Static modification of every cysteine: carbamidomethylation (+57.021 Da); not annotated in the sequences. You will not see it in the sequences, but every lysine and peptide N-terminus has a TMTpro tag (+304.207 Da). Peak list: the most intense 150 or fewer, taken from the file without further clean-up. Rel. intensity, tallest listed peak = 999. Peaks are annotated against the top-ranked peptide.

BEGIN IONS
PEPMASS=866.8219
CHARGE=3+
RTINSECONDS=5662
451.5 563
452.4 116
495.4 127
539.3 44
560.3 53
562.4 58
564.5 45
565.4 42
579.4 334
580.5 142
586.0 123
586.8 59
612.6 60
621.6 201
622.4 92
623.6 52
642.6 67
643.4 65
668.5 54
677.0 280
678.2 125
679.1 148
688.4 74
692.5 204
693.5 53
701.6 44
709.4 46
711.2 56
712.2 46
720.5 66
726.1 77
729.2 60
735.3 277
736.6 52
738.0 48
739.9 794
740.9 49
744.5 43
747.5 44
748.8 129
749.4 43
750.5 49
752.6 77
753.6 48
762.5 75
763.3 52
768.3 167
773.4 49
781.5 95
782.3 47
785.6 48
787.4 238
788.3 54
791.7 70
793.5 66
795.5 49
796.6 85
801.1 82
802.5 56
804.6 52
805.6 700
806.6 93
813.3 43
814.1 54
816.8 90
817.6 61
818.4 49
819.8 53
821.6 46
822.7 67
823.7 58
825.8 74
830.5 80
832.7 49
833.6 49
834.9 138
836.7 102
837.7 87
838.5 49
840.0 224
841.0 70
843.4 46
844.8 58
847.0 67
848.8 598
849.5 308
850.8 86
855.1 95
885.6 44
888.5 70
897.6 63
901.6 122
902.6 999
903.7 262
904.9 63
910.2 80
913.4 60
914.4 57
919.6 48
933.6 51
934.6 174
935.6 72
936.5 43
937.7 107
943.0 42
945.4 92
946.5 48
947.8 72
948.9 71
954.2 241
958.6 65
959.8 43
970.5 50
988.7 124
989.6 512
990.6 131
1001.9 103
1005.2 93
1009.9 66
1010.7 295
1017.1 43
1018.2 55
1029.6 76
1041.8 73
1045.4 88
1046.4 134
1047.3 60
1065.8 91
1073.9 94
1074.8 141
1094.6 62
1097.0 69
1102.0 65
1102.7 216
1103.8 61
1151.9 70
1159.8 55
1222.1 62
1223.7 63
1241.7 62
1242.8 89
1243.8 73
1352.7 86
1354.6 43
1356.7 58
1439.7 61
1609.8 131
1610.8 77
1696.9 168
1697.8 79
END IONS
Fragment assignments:
- 579.4: y2+
- 692.5: y3+
- 805.6: y4+
- 902.6: y5+
- 989.6: y6+
- 495.4: y6++
- 1102.7: y7+
- 1159.8: y8+
- 934.6: b6+
- 1094.6: b7+
- 1223.7: b8+
- 1352.7: b9+
- 677.0: b9++
- 1439.7: b10+
- 748.8: b11++
- 1609.8: b12+
- 1696.9: b13+
- 848.8: b13++
- 954.2: b15++
- 1010.7: b16++
- 1074.8: b17++
- 885.6: y5-NH3+
- 739.9: b11-H2O++
- 796.6: b12-H2O++
- 840.0: b13-H2O++
- 1065.8: b17-H2O++
- 580.5: y2+ isotope
- 693.5: y3+ isotope
- 806.6: y4+ isotope
- 903.7: y5+ isotope
- 935.6: b6+ isotope
- 990.6: y6+ isotope
- 1103.8: y7+ isotope
- 1610.8: b12+ isotope
- 1697.8: b13+ isotope
Plausible peptides:
1. ALAQVFCEESGLSPLLQK 99%
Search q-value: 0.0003; From protein: Sec1 family domain-containing protein 2 (SCFD2, Q8WU76); Protein positions: 501-518; Observed mass: 2597.444 Da

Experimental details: Sample organism: Homo sapiens. Experimental condition: material: retina (macular punch inferior to fovea); mixed in multiplex: post-mortem interval 12 h and 18 h, 7 donors; fraction: high pH fraction 32% acetonitrile. The digestion used trypsin. Instrument: Orbitrap Eclipse; fragmentation: CID. Fragment masses are of low resolution, good to about 0.5 m/z.